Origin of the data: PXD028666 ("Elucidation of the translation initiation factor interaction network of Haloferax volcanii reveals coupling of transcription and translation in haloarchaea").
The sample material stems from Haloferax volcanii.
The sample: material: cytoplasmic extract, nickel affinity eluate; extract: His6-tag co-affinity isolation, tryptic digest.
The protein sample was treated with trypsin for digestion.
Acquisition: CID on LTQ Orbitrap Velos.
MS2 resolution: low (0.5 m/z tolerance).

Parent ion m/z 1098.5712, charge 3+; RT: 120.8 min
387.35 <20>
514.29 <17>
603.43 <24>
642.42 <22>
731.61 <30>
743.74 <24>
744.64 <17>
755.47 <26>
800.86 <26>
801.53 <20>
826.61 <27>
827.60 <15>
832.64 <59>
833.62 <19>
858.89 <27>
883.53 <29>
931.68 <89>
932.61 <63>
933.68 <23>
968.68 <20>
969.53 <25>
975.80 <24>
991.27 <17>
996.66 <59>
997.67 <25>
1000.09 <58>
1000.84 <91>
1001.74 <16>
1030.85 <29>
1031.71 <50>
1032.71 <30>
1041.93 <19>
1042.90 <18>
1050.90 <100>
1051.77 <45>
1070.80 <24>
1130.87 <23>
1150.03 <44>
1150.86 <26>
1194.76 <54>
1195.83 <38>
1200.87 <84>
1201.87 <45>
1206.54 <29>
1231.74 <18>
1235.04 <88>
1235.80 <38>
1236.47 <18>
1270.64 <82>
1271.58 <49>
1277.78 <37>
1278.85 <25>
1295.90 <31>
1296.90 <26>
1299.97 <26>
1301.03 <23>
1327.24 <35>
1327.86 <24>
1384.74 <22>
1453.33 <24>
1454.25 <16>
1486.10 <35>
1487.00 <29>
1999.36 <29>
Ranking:
1. M(+15.99)LEHDIAGLVVTPADDDGEVLGVVTKTDVLR: high, 99%
Chemical formula: C142H237N37O50S
Species: Haloferax volcanii
Measured neutral mass: 3292.692 Da
Explained peaks:
387.35 <20> = y3
514.29 <17> = none
603.43 <24> = y5
642.42 <22> = b5
731.61 <30> = y6
743.74 <24> = y14^2
744.64 <17> = none
755.47 <26> = b6
800.86 <26> = none
801.53 <20> = none
826.61 <27> = b7
827.60 <15> = b7 M+1
832.64 <59> = y7
833.62 <19> = y7 M+1
858.89 <27> = y16^2
883.53 <29> = b8
931.68 <89> = y8
932.61 <63> = y8 M+1
933.68 <23> = none
968.68 <20> = a9
969.53 <25> = none
975.80 <24> = none
991.27 <17> = y19-H2O^2
996.66 <59> = b9
997.67 <25> = b9 M+1
1000.09 <58> = y19^2
1000.84 <91> = none
1001.74 <16> = none
1030.85 <29> = y9
1031.71 <50> = none
1032.71 <30> = none
1041.93 <19> = y20-H2O^2
1042.90 <18> = none
1050.90 <100> = y20^2
1051.77 <45> = none
1070.80 <24> = y10-NH3
1130.87 <23> = none
1150.03 <44> = y22^2
1150.86 <26> = none
1194.76 <54> = b11
1195.83 <38> = b11 M+1
1200.87 <84> = y11
1201.87 <45> = y11 M+1
1206.54 <29> = y23^2
1231.74 <18> = b24^2
1235.04 <88> = y24^2
1235.80 <38> = none
1236.47 <18> = none
1270.64 <82> = y25^2
1271.58 <49> = none
1277.78 <37> = b12-H2O
1278.85 <25> = b12-H2O M+1
1295.90 <31> = b12
1296.90 <26> = b12 M+1
1299.97 <26> = y12
1301.03 <23> = y12 M+1
1327.24 <35> = none
1327.86 <24> = none
1384.74 <22> = none
1453.33 <24> = none
1454.25 <16> = none
1486.10 <35> = y14
1487.00 <29> = y14 M+1
1999.36 <29> = none